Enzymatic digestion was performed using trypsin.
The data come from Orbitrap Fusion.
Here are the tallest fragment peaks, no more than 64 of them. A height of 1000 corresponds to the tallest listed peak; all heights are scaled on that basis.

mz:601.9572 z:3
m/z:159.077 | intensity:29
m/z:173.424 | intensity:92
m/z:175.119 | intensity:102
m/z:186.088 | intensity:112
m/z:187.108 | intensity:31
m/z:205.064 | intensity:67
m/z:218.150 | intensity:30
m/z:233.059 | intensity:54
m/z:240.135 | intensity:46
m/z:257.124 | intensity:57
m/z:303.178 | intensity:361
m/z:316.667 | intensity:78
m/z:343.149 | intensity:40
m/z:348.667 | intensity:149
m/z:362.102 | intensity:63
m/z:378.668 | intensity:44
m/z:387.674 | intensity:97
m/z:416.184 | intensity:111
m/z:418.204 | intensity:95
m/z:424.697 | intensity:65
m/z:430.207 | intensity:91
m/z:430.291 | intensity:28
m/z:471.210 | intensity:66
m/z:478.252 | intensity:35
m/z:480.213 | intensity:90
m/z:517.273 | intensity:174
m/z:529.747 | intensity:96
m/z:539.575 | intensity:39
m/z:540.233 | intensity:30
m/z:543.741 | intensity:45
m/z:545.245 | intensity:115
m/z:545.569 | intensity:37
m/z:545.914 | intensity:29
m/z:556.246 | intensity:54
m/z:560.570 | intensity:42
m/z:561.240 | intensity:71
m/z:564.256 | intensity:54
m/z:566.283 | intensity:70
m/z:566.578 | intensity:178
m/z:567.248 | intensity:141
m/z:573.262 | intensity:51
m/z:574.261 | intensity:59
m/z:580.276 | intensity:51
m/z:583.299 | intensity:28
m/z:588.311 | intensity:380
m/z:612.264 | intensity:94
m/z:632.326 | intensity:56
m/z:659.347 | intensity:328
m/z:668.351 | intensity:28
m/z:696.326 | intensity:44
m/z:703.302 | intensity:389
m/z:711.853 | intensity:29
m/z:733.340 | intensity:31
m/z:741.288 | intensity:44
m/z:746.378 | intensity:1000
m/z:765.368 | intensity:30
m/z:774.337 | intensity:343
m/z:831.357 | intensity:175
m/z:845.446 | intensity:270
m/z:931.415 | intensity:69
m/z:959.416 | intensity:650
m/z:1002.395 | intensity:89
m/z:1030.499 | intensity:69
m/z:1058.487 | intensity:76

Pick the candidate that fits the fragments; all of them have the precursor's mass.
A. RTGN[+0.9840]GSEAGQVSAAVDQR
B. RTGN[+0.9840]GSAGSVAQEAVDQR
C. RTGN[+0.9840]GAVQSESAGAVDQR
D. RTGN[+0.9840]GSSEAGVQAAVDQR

The answer is A. Number of matched b and y ions: 20 for A, 7 for B, 8 for C and 9 for D.

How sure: fairly confident
Ions assigned:
| m/z | ion |
|---|---|
| 175.119 | y(1) |
| 303.178 | y(2) |
| 418.204 | y(3) |
| 517.273 | y(4) |
| 588.311 | y(5) |
| 659.347 | y(6) |
| 746.378 | y(7) |
| 845.446 | y(8) |
| 430.207 | b(4) |
| 574.261 | b(6) |
| 703.302 | b(7) |
| 774.337 | b(8) |
| 387.674 | b(8)++ |
| 831.357 | b(9) |
| 416.184 | b(9)++ |
| 959.416 | b(10) |
| 480.213 | b(10)++ |
| 1058.487 | b(11) |
| 529.747 | b(11)++ |
| 573.262 | b(12)++ |
| 478.252 | y(9)-H2O++ |
| 556.246 | b(6)-H2O |
| 343.149 | b(7)-H2O++ |
| 378.668 | b(8)-H2O++ |
| 471.210 | b(10)-H2O++ |
| 564.256 | b(12)-H2O++ |
| 1030.499 | a(11) |
| 159.077 | int(TG) |
| 186.088 | int(GQ) |
| 187.108 | int(VS) |
| 257.124 | int(AGQ) |